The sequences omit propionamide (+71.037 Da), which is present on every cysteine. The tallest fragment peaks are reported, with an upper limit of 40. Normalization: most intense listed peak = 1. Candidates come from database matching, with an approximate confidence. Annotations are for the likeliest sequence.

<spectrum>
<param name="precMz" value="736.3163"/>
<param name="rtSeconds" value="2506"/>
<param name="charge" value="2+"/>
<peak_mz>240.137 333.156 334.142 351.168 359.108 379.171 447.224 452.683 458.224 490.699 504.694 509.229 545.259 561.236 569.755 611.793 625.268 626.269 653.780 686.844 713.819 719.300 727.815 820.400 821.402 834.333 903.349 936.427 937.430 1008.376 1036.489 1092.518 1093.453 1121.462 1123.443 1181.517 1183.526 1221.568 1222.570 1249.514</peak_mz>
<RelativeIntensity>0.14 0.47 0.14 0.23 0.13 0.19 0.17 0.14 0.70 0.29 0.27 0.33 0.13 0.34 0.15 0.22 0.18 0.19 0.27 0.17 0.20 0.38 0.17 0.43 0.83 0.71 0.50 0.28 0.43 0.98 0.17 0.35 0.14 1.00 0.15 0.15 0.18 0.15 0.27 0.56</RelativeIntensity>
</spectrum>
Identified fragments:
1121.462	b9
1008.376	b8
834.333	b7
458.224	b4
1249.514	b10
333.156	y3-H2O
719.300	b6
561.236	b9++
653.780	b11++
504.694	b8++
351.168	y3
625.268	b10++
447.224	y4-NH3
334.142	y3-NH3
240.137	b2-H2O
545.259	b5
Top hit: KEAESCDCLQGF (confidence 0.99)
Mods: only the fixed ones
Elemental formula: C60H94N16O23S2
Matched intensity: 52%
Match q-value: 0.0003
Precursor neutral mass: 1470.618 Da
Cleavage: one end was not made by the enzyme
Stretches of unproven order: K1-E4

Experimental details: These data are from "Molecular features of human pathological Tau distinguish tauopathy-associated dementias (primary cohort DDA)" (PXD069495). This one is from Homo sapiens. Sample conditions: material: cerebral cortex; clinical group: chronic traumatic encephalopathy; extract: sarkosyl-insoluble fraction. Digestion was done with trypsin. Instrument = timsTOF Pro.